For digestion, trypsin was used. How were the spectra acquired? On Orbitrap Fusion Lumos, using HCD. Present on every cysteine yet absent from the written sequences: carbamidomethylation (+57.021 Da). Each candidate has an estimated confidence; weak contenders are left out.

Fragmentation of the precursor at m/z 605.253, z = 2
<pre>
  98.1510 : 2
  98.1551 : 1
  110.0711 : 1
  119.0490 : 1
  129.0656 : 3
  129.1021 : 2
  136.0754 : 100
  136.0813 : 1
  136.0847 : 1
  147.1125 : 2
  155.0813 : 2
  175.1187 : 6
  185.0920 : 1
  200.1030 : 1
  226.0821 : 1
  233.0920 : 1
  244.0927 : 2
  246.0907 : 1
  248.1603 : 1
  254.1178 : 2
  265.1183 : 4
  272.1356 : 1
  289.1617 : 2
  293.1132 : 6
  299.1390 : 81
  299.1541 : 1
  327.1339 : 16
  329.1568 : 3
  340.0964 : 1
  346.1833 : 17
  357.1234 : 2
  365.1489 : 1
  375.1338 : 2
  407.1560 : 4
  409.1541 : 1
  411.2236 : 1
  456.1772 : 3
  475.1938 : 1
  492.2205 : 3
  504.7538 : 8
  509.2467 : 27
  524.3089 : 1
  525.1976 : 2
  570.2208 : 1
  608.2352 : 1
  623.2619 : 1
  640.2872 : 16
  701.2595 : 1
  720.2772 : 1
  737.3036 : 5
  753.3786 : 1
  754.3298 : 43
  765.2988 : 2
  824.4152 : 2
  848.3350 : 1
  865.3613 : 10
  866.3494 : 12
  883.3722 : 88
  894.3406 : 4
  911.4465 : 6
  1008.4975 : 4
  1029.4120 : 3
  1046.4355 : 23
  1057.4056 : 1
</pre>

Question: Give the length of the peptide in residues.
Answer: It contains 9 residues.

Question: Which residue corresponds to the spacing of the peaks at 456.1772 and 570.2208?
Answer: Difference 114.0436, in line with asparagine (N) (residue mass 114.0429).

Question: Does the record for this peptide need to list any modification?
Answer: Negative.

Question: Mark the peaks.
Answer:
ion	m/z
immonium Y	136.0754
y7	883.3722
a2	299.1390
y6	754.3298
y4	509.2467
y8	1046.4355
y3	346.1833
b2	327.1339
y5	640.2872
y7-NH3	866.3494
y7-H2O	865.3613
y1	175.1187
internal YE	293.1132
y6-NH3	737.3036
internal YE-CO	265.1183
internal YEN	407.1560
y4-NH3	492.2205
b3	456.1772
y3-NH3	329.1568
y8-NH3	1029.4120
internal ENM	375.1338
internal EN	244.0927
y2	289.1617
internal ENM-H2O	357.1234
internal NM	246.0907
b5	701.2595
b4	570.2208
internal NMY	409.1541
y5-NH3	623.2619
y2-NH3	272.1356
internal EN-H2O	226.0821

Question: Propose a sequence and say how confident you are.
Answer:
* YYENMYGNR | 0.99